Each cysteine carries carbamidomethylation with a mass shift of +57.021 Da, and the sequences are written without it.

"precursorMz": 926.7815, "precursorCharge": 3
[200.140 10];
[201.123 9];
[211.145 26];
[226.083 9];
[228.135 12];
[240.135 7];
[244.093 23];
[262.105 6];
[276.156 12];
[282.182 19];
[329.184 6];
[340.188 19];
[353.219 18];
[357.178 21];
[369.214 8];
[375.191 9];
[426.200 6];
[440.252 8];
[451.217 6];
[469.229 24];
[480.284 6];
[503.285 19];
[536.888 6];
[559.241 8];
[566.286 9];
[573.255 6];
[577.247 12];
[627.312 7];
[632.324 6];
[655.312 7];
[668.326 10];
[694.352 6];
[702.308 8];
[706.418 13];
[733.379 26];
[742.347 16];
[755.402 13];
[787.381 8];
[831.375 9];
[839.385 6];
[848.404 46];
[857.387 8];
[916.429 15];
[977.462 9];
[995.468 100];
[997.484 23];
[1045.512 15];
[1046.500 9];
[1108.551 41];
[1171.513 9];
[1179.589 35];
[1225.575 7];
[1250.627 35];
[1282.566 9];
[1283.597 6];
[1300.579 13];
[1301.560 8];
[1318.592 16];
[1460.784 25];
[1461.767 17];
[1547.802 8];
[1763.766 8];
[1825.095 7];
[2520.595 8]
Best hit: SSSLSDPLEEWSPIAAIFDTENLEK
Conf.: 99%
Other candidates: -
Mods: none | Formula: C123H188N28O45 | Theoretical neutral mass: 2777.3283 Da | Bond coverage: 16 of 24 | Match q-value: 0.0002 | Observed mass: 2777.323 Da | Order taken from the database: S5-D6, P7-L8, E10-W11, P13-I14, N22-L23, E24-K25
What each peak is: 276.156: y2, 503.285: y4, 632.324: y5, 733.379: y6, 848.404: y7, 995.468: y8, 1108.551: y9, 1179.589: y10, 1250.627: y11, 1460.784: y13, 1547.802: y14, 262.105: b3, 375.191: b4, 577.247: b6, 787.381: b8, 916.429: b9, 1318.592: b12, 831.375: y7-NH3, 977.462: y8-H2O, 244.093: b3-H2O, 357.178: b4-H2O, 559.241: b6-H2O, 1300.579: b12-H2O, 200.140: internal NL-CO, 201.123: internal SL, 211.145: internal PL, 228.135: internal NL, 282.182: internal PIA, 340.188: internal PLE, 353.219: internal PIAA, 369.214: internal SPIA, 469.229: internal PLEE, 655.312: internal PLEEW, 742.347: internal PLEEWS

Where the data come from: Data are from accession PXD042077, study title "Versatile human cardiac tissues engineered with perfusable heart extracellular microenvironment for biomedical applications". Organism: Sus scrofa domesticus. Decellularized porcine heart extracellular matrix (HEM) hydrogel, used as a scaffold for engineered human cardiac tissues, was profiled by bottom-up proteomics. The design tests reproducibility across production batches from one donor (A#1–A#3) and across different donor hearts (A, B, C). Digestion: trypsin. Measured on Q Exactive HF (HCD).